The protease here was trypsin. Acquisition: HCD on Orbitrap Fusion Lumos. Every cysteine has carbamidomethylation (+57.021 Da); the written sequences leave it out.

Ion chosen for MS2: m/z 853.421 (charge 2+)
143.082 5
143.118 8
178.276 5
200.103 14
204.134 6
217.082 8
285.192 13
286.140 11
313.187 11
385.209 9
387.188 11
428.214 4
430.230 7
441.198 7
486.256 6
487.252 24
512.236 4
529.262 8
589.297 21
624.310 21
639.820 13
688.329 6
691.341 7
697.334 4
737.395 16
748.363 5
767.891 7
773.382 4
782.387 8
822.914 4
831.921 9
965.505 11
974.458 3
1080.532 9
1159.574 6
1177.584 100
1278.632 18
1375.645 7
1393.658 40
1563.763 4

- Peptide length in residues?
  Its length is 16 residues.

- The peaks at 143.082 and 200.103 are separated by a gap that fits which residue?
  That is a gap of 57.021, so it matches glycine (G) (residue mass 57.021).

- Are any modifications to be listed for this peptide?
  Yes - carbamylation on the N-terminus.

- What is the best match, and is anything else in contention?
  [Carbamyl]-VGIDTPDIDIHGPEGK
Reliability: 0.85
Close rivals: -

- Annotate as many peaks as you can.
  * 204.134 = y(2) +GK
* 430.230 = y(4) +PE
* 487.252 = y(5) +G
* 624.310 = y(6) +H
* 737.395 = y(7) +I
* 965.505 = y(9) +ID
* 1080.532 = y(10) +D
* 1177.584 = y(11) +P
* 589.297 = y(11)^2+
* 1278.632 = y(12) +T
* 639.820 = y(12)^2+
* 1393.658 = y(13) +D
* 697.334 = y(13)^2+
* 1563.763 = y(15) +GI
* 782.387 = y(15)^2+
* 143.082 = b(1) +[Carbamyl]-V
* 200.103 = b(2) +G
* 313.187 = b(3) +I
* 428.214 = b(4) +D
* 529.262 = b(5) +T
* 1159.574 = y(11)-H2O
* 1375.645 = y(13)-H2O
* 688.329 = y(13)-H2O^2+
* 773.382 = y(15)-H2O^2+
* 285.192 = a(3)
* 217.082 = internal DT
* 286.140 = internal GID
* 387.188 = internal GIDT
* 441.198 = internal PDID
* 691.341 = internal PDIDIH